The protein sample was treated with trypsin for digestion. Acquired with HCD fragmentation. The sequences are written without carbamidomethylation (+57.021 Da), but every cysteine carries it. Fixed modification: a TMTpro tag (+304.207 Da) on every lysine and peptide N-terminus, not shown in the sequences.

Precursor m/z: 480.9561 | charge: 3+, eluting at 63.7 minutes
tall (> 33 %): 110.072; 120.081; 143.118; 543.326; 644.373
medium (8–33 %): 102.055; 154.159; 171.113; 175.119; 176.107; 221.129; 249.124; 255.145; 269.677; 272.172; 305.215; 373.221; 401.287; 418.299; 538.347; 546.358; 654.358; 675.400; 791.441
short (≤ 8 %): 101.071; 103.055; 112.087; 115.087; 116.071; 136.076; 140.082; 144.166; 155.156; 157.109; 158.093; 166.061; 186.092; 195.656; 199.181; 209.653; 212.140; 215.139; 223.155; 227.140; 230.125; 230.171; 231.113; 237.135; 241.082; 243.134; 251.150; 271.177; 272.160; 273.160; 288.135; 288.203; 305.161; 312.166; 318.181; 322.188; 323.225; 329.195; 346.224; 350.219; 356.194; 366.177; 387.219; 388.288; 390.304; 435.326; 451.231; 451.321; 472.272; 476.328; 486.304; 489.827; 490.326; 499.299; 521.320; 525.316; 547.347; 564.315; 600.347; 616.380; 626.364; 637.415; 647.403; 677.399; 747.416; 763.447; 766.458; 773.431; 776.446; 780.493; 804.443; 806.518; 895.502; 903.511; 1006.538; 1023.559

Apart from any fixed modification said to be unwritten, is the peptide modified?
No, none.

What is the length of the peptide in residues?
9 amino acid residues.

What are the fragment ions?
immonium Q (101.071), immonium E (102.055), immonium H (110.072), immonium R-NH3 (112.087), y1-H2O (157.109), y1-NH3 (158.093), y1 (175.119), y4(2+) (269.677), y2-NH3 (271.177), y2 (288.203), whole tag (305.215), VHL internal (350.219), EVH internal (366.177), a1 (390.304), y3 (401.287), b1 (418.299), y4-NH3 (521.320), y4 (538.347), b2 (546.358), y5 (637.415), a3 (647.403), b3 (675.400), y6 (766.458), a4 (776.446), b4 (804.443), y7 (895.502), b5 (903.511), y8-NH3 (1006.538), y8 (1023.559)

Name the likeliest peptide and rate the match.
LQEEVHLLR - confident

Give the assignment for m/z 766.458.
m/z 766.458 is assigned as y6, that is, the last 6 residues (EVHLLR), charge 1+.